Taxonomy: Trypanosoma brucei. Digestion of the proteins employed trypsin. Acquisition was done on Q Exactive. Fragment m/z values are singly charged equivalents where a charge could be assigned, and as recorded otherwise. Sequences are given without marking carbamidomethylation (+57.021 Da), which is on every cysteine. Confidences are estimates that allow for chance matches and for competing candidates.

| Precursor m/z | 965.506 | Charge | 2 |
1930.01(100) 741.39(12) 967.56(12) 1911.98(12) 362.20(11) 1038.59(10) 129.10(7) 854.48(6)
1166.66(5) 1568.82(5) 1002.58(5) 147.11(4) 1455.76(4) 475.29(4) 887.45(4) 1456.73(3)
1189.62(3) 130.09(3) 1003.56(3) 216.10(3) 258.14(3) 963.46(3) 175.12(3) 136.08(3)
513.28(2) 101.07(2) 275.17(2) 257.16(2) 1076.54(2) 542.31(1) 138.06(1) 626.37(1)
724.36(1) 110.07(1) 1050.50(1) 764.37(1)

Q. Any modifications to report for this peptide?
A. No, none.

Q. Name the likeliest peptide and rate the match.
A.
  RNIELDILAQCEISQK: 99%

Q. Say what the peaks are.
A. 147.11 -> y1 | 275.17 -> y2 | 362.20 -> y3 | 475.29 -> y4 | 764.37 -> y6 | 963.46 -> y8 | 1076.54 -> y9 | 1189.62 -> y10 | 887.45 -> y15++ | 513.28 -> b4 | 626.37 -> b5 | 741.39 -> b6 | 854.48 -> b7 | 967.56 -> b8 | 1038.59 -> b9 | 1166.66 -> b10 | 1568.82 -> b13 | 129.10 -> y1-H2O | 130.09 -> y1-NH3 | 257.16 -> y2-H2O | 258.14 -> y2-NH3 | 724.36 -> b6-NH3 | 1930.01 -> precursor | 101.07 -> imm(Q)